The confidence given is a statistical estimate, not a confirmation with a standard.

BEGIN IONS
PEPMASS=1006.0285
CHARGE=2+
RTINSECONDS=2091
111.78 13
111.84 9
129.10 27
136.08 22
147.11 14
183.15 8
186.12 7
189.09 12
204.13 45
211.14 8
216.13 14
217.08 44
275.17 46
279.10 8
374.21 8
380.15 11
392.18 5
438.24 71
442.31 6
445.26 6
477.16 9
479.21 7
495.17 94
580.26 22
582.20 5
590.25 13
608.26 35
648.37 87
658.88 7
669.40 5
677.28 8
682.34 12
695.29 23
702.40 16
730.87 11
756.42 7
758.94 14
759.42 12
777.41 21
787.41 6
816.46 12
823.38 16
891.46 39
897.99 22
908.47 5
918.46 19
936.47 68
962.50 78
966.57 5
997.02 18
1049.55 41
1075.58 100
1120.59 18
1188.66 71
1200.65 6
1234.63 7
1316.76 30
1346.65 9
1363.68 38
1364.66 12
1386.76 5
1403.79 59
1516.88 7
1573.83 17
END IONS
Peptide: SEYDISKILANEPIYAGK (confidence 0.99)
Theoretical neutral mass: 2010.0310 Da; Mass error: +5.7 ppm; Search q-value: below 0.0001; Species: Methanococcus maripaludis
Annotation:
  129.10 y(1)-H2O
  136.08 Y immonium
  147.11 y(1)
  183.15 int. PI-CO
  186.12 y(2)-H2O
  189.09 a(2)
  204.13 y(2)
  211.14 int. PI
  216.13 int. SK
  217.08 b(2)
  275.17 y(3)
  279.10 int. YD
  374.21 int. PIY
  380.15 b(3)
  392.18 int. YDI
  438.24 y(4)
  477.16 b(4)-H2O
  479.21 int. YDIS
  495.17 b(4)
  580.26 a(5)
  590.25 b(5)-H2O
  608.26 b(5)
  648.37 y(6)
  658.88 y(12)^2+
  677.28 b(6)-H2O
  682.34 b(12)^2+
  695.29 b(6)
  702.40 y(13)^2+
  730.87 b(13)^2+
  758.94 y(14)^2+
  777.41 y(7)
  787.41 b(14)^2+
  816.46 y(15)^2+
  823.38 b(7)
  891.46 y(8)
  897.99 y(16)^2+
  908.47 a(8)
  918.46 b(8)-H2O
  936.47 b(8)
  962.50 y(9)
  997.02 parent-H2O^2+
  1049.55 b(9)
  1075.58 y(10)
  1120.59 b(10)
  1188.66 y(11)
  1234.63 b(11)
  1316.76 y(12)
  1346.65 b(12)-NH3
  1363.68 b(12)
  1386.76 y(13)-NH3
  1403.79 y(13)
  1516.88 y(14)
  1573.83 b(14)

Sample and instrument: The study's record names Nitratidesulfovibrio vulgaris str. Hildenborough and Methanococcus maripaludis S2. Sample details: treatment: monoculture; material: whole cells; medium: CCMA medium, anaerobic, 37 °C; time: stationary phase. Proteolysis: trypsin. Tandem mass spectra were obtained on Orbitrap Exploris 480 by means of HCD fragmentation.